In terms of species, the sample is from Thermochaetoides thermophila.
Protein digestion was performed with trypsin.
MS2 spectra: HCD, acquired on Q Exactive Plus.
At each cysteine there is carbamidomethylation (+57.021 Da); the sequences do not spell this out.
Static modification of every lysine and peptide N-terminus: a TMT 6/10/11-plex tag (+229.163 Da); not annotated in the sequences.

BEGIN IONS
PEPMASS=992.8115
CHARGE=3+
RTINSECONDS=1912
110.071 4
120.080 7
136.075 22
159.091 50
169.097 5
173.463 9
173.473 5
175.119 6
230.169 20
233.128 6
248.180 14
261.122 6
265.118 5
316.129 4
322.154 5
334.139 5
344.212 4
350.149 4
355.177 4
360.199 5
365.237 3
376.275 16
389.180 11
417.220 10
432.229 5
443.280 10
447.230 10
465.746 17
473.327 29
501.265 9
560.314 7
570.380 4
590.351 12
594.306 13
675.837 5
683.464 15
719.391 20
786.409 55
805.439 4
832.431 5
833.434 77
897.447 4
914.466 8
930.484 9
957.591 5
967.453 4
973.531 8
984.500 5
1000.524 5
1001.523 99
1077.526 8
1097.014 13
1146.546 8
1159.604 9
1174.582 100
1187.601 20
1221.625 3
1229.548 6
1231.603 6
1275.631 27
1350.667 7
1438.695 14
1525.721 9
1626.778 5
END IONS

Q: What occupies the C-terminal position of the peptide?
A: R, arginine.

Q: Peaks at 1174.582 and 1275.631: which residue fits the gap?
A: Taking the difference yields 101.049, in agreement with threonine (T), residue mass 101.048.

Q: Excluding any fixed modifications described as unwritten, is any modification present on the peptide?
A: No modification to report.

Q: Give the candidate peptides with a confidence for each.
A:
1. NVFENPAWYTSYTPYQPEISQGR (very high)

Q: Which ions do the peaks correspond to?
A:
* 120.080 = immonium F
* 136.075 = immonium Y
* 159.091 = immonium W
* 169.097 = int(PA)
* 175.119 = y1
* 230.169 = cleaved tag
* 233.128 = int(PY-CO)
* 261.122 = int(PY)
* 265.118 = int(YT)
* 322.154 = int(WY-CO)
* 344.212 = b1
* 350.149 = int(WY)
* 355.177 = int(PAW)
* 360.199 = y3
* 389.180 = int(PYQ)
* 443.280 = b2
* 447.230 = y4
* 560.314 = y5
* 590.351 = b3
* 719.391 = b4
* 786.409 = y7
* 805.439 = a5
* 833.434 = b5
* 897.447 = y8-NH3
* 914.466 = y8
* 930.484 = b6
* 973.531 = a7
* 984.500 = b7-NH3
* 1001.523 = b7
* 1077.526 = y9
* 1159.604 = a8
* 1174.582 = y10
* 1187.601 = b8
* 1275.631 = y11
* 1350.667 = b9
* 1438.695 = y12
* 1525.721 = y13
* 1626.778 = y14

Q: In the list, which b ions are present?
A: b1, b2, b3, b4, b5, b6, b7, b8 and b9.

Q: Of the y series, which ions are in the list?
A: y1, y3, y4, y5, y7, y8, y9, y10, y11, y12, y13 and y14.

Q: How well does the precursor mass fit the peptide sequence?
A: Error -5.6 ppm vs. calculated m/z 992.8170.

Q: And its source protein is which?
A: Glycine cleavage system P protein (CTHT_0010930, G0S0R1, Chaetomium thermophilum), residues 183 to 205.